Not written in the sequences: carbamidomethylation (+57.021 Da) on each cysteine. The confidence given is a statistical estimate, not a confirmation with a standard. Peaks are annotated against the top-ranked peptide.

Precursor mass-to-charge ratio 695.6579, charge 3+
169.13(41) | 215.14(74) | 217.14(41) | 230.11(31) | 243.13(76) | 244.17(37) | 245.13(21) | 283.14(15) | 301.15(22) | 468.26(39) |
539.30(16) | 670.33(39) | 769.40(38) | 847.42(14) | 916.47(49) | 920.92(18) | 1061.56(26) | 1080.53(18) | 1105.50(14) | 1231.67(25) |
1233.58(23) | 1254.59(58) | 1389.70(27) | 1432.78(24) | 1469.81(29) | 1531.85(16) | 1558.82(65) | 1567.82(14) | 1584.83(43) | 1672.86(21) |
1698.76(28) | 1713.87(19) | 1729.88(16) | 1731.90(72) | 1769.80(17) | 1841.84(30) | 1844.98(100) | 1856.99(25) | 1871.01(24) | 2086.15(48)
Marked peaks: 1254.59 y11 | 1698.76 y14 +WEE | 1769.80 y15 +A | 920.92 y16 2+ +A | 245.13 b2 +IM | 217.14 a2
Best candidate: IMAAWEEPDHEITESQAK (0.60)

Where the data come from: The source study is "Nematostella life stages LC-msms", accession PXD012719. Sampled organism(s): Nematostella vectensis. Protease: trypsin. Measured on Q Exactive. Where isotope peaks gave a fragment's charge, it was converted to its singly charged m/z.